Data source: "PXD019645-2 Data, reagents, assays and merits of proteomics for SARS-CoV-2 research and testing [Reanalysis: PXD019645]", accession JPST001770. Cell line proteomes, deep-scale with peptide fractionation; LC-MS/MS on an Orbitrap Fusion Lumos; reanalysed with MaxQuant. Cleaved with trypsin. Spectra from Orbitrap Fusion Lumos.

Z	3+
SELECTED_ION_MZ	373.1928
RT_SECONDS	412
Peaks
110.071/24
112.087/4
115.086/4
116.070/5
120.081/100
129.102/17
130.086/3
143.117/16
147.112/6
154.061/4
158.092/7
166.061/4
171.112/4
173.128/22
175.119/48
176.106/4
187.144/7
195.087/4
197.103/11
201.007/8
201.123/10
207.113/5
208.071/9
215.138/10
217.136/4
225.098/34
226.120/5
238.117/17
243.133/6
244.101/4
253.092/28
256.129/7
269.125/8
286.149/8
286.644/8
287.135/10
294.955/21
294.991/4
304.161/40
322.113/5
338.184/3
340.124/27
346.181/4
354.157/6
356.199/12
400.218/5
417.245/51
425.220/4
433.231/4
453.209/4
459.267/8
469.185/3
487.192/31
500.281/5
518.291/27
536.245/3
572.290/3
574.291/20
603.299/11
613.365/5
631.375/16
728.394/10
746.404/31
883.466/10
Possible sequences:
1. FSHDLTLER, probability 0.99
Modifications: none
Intensity explained: 69%
Peaks accounted for: immonium H at 110.071; immonium R-NH3 at 112.087; immonium F at 120.081; y(1)-NH3 at 158.092; y(1) at 175.119; internal LT-CO at 187.144; internal SH-CO at 197.103; a(2) at 207.113; internal LT at 215.138; internal SH at 225.098; internal LE at 243.133; b(4)++ at 244.101; internal HD at 253.092; y(2)-H2O at 286.149; y(2)-NH3 at 287.135; y(2) at 304.161; internal SHD-H2O at 322.113; internal SHD at 340.124; b(3)-H2O at 354.157; y(3)-NH3 at 400.218; y(3) at 417.245; y(7)-H2O++ at 433.231; internal SHDL at 453.209; b(4)-H2O at 469.185; b(4) at 487.192; y(4)-H2O at 500.281; y(4) at 518.291; y(5)-H2O at 613.365; y(5) at 631.375; y(6)-H2O at 728.394; y(6) at 746.404; y(7) at 883.466